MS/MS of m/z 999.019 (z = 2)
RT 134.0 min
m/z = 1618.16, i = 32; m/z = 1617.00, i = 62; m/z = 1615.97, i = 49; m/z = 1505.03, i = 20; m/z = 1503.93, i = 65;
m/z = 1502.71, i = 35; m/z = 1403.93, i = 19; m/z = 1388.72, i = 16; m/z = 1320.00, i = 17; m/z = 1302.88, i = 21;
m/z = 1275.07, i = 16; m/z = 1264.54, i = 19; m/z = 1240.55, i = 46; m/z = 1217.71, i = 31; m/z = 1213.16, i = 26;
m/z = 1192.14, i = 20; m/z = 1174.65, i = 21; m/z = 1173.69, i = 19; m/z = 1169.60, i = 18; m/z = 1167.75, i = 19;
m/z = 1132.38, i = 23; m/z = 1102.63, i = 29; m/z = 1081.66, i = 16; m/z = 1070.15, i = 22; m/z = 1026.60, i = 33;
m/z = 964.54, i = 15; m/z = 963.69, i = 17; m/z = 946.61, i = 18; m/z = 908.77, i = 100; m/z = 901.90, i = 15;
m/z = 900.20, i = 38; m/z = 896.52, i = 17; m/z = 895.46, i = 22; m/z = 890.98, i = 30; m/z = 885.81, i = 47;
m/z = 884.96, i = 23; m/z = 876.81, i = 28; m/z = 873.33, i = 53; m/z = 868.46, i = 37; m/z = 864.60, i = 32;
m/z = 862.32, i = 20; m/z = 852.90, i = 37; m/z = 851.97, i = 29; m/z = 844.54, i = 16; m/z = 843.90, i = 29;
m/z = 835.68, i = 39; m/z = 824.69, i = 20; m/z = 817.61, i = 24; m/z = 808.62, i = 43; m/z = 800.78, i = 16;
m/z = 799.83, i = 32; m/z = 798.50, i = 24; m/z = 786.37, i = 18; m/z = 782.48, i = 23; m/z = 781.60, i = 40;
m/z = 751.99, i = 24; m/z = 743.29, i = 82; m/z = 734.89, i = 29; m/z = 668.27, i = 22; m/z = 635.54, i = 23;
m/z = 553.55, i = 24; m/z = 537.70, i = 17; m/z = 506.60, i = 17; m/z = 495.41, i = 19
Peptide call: DLPTKLLNMFETVIEAY
Chance of being right: 99%
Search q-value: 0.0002 | Protein: Protein sey1 (sey1, Q9UTE0) | Residues: 321-337 | Taxon: Schizosaccharomyces pombe | Order not fixed by the main ion series: D1-L2, P3-L7
Marked peaks: b(16)++ (908.77), b(15)++ (873.33), b(14) (1615.97), b(14)++ (808.62), b(7) (781.60), b(9) (1026.60), y(9) (1102.63), b(13)++ (751.99), b(7) isotope (782.48), y(15)++ (884.96), b(8) (895.46), b(11) (1302.88), b(10) (1173.69), b(12) (1403.93), y(4) (495.41)

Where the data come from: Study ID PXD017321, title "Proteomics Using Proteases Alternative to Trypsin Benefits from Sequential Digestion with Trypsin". The origin of the sample is Schizosaccharomyces pombe OY26. Sample details: strain: oy26; material: whole cell lysate; extract: in-gel digest with AspN. The protease here was Asp-N. Which instrument and fragmentation? LTQ Orbitrap Elite and CID. Fragments were measured at unit resolution, so match them within 0.5 m/z.